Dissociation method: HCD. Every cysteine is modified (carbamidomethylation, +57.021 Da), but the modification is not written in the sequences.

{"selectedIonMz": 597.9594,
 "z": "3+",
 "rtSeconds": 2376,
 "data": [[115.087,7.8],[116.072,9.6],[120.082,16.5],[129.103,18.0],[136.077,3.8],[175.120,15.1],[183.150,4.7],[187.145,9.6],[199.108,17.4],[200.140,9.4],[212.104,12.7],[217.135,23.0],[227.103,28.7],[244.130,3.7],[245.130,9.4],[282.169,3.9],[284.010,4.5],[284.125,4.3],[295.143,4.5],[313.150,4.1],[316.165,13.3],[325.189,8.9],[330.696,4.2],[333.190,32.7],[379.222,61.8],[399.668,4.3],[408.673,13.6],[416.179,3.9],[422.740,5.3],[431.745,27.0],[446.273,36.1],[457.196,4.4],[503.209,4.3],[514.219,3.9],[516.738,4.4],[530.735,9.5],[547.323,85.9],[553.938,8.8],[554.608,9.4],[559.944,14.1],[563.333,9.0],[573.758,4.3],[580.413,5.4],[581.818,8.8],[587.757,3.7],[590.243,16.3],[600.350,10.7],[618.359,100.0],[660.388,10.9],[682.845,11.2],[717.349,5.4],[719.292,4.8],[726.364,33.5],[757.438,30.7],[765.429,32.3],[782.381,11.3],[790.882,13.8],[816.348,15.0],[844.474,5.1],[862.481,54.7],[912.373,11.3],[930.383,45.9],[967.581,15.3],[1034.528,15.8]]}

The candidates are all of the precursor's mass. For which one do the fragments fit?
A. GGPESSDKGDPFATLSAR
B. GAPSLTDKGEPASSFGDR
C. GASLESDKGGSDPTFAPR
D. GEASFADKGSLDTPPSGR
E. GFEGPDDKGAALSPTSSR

The answer is A, GGPESSDKGDPFATLSAR.

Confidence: confident
What each peak is:
y1	175.120
y3	333.190
y4	446.273
y5	547.323
y6	618.359
y7	765.429
y8	862.481
y8(2+)	431.745
y10	1034.528
y11(2+)	581.818
y13(2+)	682.845
y14(2+)	726.364
y15(2+)	790.882
y16(3+)	559.944
b3	212.104
b10	930.383
b11(2+)	514.219
b12(2+)	587.757
y3-NH3	316.165
y6-H2O	600.350
y8-H2O	844.474
y8-H2O(2+)	422.740
b9-NH3(2+)	399.668
b10-H2O	912.373
int(PE-CO)	199.108
int(PF-CO)	217.135
int(PE)	227.103
int(DK)	244.130
int(PF)	245.130
int(GPE)	284.125
int(DKGD)	416.179
immonium F	120.082